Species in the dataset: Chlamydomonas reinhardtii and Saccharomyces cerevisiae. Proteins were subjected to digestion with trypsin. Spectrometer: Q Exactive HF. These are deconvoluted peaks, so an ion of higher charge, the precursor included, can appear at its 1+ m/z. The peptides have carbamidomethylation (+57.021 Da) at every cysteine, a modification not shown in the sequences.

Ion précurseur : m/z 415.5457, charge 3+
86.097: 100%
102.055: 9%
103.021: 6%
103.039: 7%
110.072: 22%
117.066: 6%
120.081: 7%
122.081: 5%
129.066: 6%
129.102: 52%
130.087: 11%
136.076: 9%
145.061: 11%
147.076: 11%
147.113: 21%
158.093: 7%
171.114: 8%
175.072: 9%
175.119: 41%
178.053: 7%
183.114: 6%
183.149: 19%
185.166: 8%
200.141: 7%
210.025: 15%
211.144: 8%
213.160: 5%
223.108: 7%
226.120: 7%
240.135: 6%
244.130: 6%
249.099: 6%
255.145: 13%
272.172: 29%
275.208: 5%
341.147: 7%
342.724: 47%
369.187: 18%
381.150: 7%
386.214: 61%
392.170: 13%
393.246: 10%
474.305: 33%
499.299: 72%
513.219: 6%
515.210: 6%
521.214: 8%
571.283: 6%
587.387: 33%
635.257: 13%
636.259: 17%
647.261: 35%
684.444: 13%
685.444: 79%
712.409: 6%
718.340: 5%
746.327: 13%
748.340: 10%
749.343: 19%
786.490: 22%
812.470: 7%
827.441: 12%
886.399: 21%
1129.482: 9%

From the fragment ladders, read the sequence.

Given a precursor m/z of 415.5457 and a charge of 3+, the neutral mass equals 1243.615 Da.

y series read C-terminus first; origin at water plus a proton (19.018):
y1 175.119: +156.101 = R
y2 272.172: +97.053 = P
y3 386.214: +114.042 = N
y4 499.299: +113.085 = L/I
y6 712.409: +213.110 = a gap consistent with G + R, or N + V
y7 827.441: +115.032 = D
Last y ion to whole peptide (MH+): 417.18 = residues left unassigned

b ions read from the N-terminal end; the starting point is a proton (1.007):
b2 175.072: +174.065 = a gap consistent with S + S
b 647.261: +472.189 = residues left unassigned
b 746.327: +99.066 = V

b 175.072 plus y 827.441 differs from the neutral mass plus two protons by 243.12 = a gap consistent with D + K, or G + W, or R + S
b 647.261 plus y 712.409 differs from the neutral mass plus two protons by 114.04 = N

Partial sequence: [174.065 Da][243.12 Da]DNVLNPR. L is written for L/I.

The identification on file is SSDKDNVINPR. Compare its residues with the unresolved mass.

174.065 Da is SS, whose residues add up to 174.064.
243.12 Da is DK, whose residues add up to 243.122.
Whole peptide: calculated 1243.616 Da, measured 1243.615.

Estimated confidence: 99%
What each peak is: 86.097 is imm L/I; 147.076 is a2; 158.093 is y1-NH3; 175.072 is b2; 175.119 is y1; 255.145 is y2-NH3; 272.172 is y2; 369.187 is y3-NH3; 386.214 is y3; 499.299 is y4; 515.210 is b5-H2O; 647.261 is b6; 712.409 is y6; 718.340 is a7; 746.327 is b7; 827.441 is y7